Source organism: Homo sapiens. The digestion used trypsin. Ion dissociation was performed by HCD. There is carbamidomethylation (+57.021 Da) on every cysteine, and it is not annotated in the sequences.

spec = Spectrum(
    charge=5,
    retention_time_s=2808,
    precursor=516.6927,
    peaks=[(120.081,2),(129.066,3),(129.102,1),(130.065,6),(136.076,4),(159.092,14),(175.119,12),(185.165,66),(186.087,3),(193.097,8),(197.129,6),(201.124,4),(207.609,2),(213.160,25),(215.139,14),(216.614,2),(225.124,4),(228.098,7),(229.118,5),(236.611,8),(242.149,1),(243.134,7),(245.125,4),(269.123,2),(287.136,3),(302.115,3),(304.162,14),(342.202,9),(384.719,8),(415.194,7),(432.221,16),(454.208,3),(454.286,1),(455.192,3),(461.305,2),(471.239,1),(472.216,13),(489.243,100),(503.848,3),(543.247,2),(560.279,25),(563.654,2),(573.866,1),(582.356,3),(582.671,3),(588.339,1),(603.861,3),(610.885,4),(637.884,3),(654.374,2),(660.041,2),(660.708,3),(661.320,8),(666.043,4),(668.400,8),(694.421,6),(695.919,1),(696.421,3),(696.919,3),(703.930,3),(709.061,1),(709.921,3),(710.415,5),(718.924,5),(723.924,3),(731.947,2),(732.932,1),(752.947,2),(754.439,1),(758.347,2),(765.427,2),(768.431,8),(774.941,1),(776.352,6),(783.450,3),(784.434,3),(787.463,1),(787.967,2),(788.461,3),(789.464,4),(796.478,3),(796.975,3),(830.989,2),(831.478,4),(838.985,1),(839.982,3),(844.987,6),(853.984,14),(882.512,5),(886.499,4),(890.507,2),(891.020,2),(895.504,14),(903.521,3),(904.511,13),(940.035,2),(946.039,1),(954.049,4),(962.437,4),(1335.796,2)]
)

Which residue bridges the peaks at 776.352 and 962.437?
The residue matching the gap of 186.085 is tryptophan (W), residue mass 186.079.

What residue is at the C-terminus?
Arginine, written R.

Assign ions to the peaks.
internal-AG 129.066 | imm(W) 159.092 | y1+ 175.119 | a2+ 185.165 | internal-GQ 186.087 | internal-VE-CO 201.124 | y3-H2O++ 207.609 | b2+ 213.160 | internal-EI-CO 215.139 | y3++ 216.614 | internal-EI-H2O 225.124 | internal-VE 229.118 | y4-NH3++ 236.611 | internal-LQ 242.149 | internal-EI 243.134 | y4++ 245.125 | y2-NH3+ 287.136 | internal-WD 302.115 | y2+ 304.162 | b3+ 342.202 | y3-NH3+ 415.194 | y3+ 432.221 | y4-NH3+ 472.216 | y4+ 489.243 | y5+ 560.279 | y17+++ 666.043 | y18+++ 709.061 | y7-H2O+ 758.347 | y7+ 776.352 | y8+ 962.437

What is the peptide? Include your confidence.
LVEIEPGKRIKLQIWDTAGQER (99%)

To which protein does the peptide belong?
Ras-related protein Rab-39B (RAB39B, Q96DA2), residues 49 to 70.

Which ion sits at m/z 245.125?
m/z 245.125: y4++, the last 4 residues (GQER), charge 2+.

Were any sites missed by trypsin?
3 (after K8, R9 and K11).